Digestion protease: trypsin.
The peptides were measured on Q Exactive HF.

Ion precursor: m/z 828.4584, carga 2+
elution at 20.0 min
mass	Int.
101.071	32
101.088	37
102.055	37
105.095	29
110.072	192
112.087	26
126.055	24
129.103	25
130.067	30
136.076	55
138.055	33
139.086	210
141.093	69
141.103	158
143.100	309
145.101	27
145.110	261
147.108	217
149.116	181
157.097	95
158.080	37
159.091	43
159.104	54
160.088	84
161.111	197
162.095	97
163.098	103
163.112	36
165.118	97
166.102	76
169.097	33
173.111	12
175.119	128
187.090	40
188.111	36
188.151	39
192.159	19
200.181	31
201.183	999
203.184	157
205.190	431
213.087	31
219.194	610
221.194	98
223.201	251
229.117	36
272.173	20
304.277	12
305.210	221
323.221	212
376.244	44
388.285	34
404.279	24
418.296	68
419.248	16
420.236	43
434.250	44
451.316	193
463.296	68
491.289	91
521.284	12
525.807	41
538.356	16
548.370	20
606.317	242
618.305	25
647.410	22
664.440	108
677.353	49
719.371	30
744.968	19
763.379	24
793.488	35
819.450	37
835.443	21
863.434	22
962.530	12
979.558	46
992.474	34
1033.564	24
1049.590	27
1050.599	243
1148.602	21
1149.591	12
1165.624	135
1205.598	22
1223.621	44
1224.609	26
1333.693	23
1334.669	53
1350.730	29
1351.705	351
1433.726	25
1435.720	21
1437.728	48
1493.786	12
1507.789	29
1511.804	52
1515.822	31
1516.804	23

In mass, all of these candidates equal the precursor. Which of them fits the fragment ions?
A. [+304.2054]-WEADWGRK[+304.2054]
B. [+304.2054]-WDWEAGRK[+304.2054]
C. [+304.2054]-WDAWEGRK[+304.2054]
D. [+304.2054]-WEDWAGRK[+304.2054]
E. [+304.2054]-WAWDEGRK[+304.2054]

Best fit: C
Matched b and y ions by option: 6 for A, 9 for B, 13 for C, 6 for D and 8 for E.

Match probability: 0.99
Assignments:
* 102.055 = immonium E
* 112.087 = immonium R-NH3
* 159.091 = immonium W
* 305.210 = whole tag
* 451.316 = y1
* 463.296 = a1
* 491.289 = b1
* 525.807 = y6 2+
* 606.317 = b2
* 647.410 = y3-NH3
* 664.440 = y3
* 677.353 = b3
* 793.488 = y4
* 819.450 = precursor-H2O 2+
* 835.443 = a4
* 863.434 = b4
* 962.530 = y5-NH3
* 979.558 = y5
* 992.474 = b5
* 1033.564 = y6-NH3
* 1050.599 = y6
* 1148.602 = y7-NH3
* 1165.624 = y7
* 1205.598 = b7